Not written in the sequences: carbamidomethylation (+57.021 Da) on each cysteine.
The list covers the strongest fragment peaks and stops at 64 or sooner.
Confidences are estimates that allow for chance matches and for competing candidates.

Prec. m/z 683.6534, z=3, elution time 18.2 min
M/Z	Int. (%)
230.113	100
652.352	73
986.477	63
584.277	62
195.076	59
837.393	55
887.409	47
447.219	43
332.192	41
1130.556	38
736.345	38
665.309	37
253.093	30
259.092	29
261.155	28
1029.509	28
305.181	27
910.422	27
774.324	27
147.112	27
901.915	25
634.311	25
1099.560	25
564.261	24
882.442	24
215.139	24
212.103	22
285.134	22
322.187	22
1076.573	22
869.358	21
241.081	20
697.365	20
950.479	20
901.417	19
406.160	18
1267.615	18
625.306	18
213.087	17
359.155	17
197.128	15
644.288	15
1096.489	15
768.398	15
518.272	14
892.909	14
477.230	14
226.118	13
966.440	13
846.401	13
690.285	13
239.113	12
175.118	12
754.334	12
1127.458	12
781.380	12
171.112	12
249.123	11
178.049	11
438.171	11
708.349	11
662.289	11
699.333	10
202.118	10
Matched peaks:
- 147.11: y1
- 261.16: y2
- 332.19: y3
- 447.22: y4
- 584.28: y5
- 697.37: y6
- 768.40: y7
- 882.44: y8
- 1029.51: y9
- 1130.56: y10
- 1267.62: y11
- 634.31: y11++
- 781.38: y13++
- 910.42: y15++
- 230.11: b2
- 359.16: b3
- 625.31: y11-H2O++
- 699.33: y12-NH3++
- 837.39: y14-NH3++
- 901.42: y15-H2O++
- 901.92: y15-NH3++
- 212.10: b2-H2O
- 213.09: b2-NH3
- 202.12: a2
- 239.11: int. HT
- 241.08: int. EE-H2O
- 249.12: int. TF
- 253.09: int. HD
- 259.09: int. EE
- 285.13: int. FH
- 322.19: int. ALH
- 406.16: int. EEF
- 438.17: int. HDAN
Putative peptide: TQEEFFHTFNALHDANK (0.99)
PTMs: none
Molecular formula: C92H129N25O29
Monoisotopic mass: 2047.9388 Da
Error: -0.2 ppm
From protein: Chromosomal replication initiator protein DnaA (dnaA, F4LR73)
Residues: 230-246
Taxon: Tepidanaerobacter acetatoxydans
Neutral mass: 2047.938 Da
Stretches of unproven order: T1-Q2

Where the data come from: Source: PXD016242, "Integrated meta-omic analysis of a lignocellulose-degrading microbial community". Peptides were produced with trypsin as the protease. Instrument: Q Exactive; fragmentation: HCD.